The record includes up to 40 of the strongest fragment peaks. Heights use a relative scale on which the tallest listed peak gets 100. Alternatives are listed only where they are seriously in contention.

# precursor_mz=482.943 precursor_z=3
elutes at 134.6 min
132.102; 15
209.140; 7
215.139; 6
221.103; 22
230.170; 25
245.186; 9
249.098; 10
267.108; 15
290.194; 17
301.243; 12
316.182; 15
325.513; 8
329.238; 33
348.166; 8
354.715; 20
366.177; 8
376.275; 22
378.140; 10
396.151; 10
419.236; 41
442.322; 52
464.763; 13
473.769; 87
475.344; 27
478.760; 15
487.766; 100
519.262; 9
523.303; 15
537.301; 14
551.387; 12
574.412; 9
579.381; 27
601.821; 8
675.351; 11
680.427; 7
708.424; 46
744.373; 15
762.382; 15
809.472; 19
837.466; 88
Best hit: (tmt)-VLHEEHVELL
P(correct): 0.99
PTMs: a TMT 6/10/11-plex tag on the N-terminus
Chemical formula: C63[13C]4H108N15[15N]O19
Share of listed intensity explained: 69%
Source protein: Biliverdin reductase A (BLVRA, P53004)
Species: Homo sapiens
Precursor neutral mass: 1445.807 Da
Interpreted peaks: y1 132.10; y2 245.19; b1 329.24; b2 442.32; b3 579.38; b3²⁺ 290.19; b4 708.42; b4²⁺ 354.72; b5 837.47; b5²⁺ 419.24; b6²⁺ 487.77; b7²⁺ 537.30; b8²⁺ 601.82; b6-H2O²⁺ 478.76; a1 301.24; a3 551.39; a4 680.43; a5 809.47; internal HE-H2O 249.10; internal HE 267.11; internal EHV-H2O 348.17; internal EHV 366.18; internal HEE-H2O 378.14; internal HEE 396.15; intact tag 230.17

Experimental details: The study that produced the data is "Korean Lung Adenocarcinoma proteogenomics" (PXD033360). The material is from Homo sapiens. Peptides were produced with trypsin as the protease. The instrument was Q Exactive, and the fragmentation method was HCD.